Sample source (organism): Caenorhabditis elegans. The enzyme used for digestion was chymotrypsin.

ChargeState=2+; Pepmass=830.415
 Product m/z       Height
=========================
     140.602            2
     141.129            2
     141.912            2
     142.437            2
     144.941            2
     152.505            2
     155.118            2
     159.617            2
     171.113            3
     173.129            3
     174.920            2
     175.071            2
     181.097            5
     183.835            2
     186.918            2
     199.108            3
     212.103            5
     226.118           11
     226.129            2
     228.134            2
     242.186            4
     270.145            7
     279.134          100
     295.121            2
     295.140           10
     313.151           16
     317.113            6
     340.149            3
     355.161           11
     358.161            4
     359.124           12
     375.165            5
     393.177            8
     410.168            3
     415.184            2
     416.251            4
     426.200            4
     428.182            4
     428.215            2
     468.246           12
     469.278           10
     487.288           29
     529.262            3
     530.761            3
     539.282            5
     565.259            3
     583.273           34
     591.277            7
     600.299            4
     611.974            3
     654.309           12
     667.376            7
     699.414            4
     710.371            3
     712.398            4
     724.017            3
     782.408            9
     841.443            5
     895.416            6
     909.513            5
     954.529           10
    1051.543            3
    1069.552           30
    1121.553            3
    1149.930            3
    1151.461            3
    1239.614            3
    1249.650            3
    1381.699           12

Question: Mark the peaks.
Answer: y2 +PY = 279.134; y3 +N = 393.177; y5 +PT = 591.277; b2 +SS = 175.071; b4 +IK = 416.251; b5 +A = 487.288; b7 +PQ = 712.398; b8 +E = 841.443; b9 +L = 954.529; b10 +D = 1069.552; b13 +PTN = 1381.699; y3-H2O = 375.165; b3-H2O = 270.145; b5-H2O = 469.278; b10-H2O = 1051.543; b12-H2O = 1249.650; internal PT-CO = 171.113; internal PT-H2O = 181.097; internal PT = 199.108; internal NP = 212.103; internal PQ = 226.118; internal IK = 242.186; internal PTN-H2O = 295.140; internal PTN = 313.151; internal ELD-H2O = 340.149; internal PQE = 355.161; internal ELD = 358.161; internal APQE = 426.200; internal PQEL = 468.246; internal PQELD = 583.273

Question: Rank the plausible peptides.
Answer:
* SSIKAPQELDPTNPY | very strong